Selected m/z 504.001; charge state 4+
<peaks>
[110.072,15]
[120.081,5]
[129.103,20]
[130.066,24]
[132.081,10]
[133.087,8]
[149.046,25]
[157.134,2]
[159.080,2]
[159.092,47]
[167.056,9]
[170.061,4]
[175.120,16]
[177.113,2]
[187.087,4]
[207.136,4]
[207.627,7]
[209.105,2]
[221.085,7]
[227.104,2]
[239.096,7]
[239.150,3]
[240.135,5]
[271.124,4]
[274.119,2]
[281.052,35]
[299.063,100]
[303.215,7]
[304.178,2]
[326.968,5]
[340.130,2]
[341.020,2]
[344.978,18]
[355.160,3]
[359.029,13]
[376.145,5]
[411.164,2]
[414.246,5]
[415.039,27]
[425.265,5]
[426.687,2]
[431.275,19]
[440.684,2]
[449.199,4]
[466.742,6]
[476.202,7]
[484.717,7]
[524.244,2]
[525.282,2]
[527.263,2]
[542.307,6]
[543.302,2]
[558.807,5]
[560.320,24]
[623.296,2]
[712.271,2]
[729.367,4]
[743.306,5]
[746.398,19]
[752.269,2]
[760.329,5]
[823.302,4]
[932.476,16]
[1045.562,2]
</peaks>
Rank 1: KQDWSDHAIWWEQKR - 0.99
Elemental formula: C92H129N27O25
From protein: Fermitin family homolog 3 (FERMT3, Q86UX7)
Observed mass: 2011.975 Da
What each peak is:
110.072: imm. H
159.092: imm. W
175.120: y1
207.627: y3-NH3²⁺
239.150: b2-H2O
240.135: b2-NH3
271.124: b4-NH3²⁺
303.215: y2
355.160: b3-NH3
411.164: SDHA internal
414.246: y3-NH3
431.275: y3
440.684: b7-NH3²⁺
449.199: b7²⁺
466.742: y6²⁺
476.202: b8-NH3²⁺
484.717: b8²⁺
542.307: y4-H2O
558.807: y8²⁺
560.320: y4
729.367: y5-NH3
743.306: b6-NH3
746.398: y5
760.329: b6
932.476: y6
1045.562: y7

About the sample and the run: The sample was sourced from Homo sapiens. Enzyme: trypsin. How were the ions fragmented? By HCD.